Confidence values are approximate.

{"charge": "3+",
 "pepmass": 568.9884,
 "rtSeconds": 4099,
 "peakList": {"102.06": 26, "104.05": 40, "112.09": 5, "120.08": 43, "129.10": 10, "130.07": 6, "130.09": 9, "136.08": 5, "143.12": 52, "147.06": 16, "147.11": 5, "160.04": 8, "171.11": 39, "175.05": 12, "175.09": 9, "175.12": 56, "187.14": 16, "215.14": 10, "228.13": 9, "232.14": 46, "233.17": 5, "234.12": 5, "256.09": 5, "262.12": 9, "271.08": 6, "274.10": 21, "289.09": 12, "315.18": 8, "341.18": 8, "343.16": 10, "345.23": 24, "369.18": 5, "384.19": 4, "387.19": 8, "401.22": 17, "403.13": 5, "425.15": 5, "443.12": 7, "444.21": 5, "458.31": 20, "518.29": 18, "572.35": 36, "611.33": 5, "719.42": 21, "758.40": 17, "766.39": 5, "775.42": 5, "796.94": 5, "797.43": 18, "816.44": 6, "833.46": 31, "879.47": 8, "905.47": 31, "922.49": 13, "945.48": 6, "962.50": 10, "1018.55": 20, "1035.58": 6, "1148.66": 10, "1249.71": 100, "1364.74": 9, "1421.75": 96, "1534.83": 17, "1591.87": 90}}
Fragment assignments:
m/z 175.12: y1 +R
m/z 401.22: y3 +PE
m/z 775.42: y6 +FAR
m/z 922.49: y7 +F
m/z 1035.58: y8 +I
m/z 518.29: y8^2+
m/z 1148.66: y9 +I
m/z 1249.71: y10 +T
m/z 1364.74: y11 +D
m/z 1421.75: y12 +G
m/z 1534.83: y13 +L
m/z 1591.87: y14 +G
m/z 171.11: b2 +IG
m/z 384.19: y3-NH3
m/z 611.33: y5-NH3
m/z 758.40: y6-NH3
m/z 905.47: y7-NH3
m/z 1018.55: y8-NH3
m/z 143.12: a2
m/z 187.14: int TI-CO
m/z 215.14: int TI
m/z 228.13: int GLG
m/z 256.09: int GDT-H2O
m/z 274.10: int GDT
m/z 343.16: int GLGD
m/z 387.19: int LGDT
m/z 102.06: immonium E
m/z 112.09: immonium R-NH3
m/z 120.08: immonium F
Proposed peptide: IGLGDTIIFFARPER
Confidence: 99%
Matched intensity: 64%; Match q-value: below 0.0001; From protein: Uncharacterized protein (TPHV1_30160, A0A0B7GZ68); Protein positions: 674-688; Neutral mass: 1703.943 Da

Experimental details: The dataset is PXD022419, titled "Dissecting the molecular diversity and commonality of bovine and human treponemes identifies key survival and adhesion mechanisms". Conditions of this sample: material: cell pellet. Enzymatic digestion was performed using trypsin. The measurements were made on Q Exactive.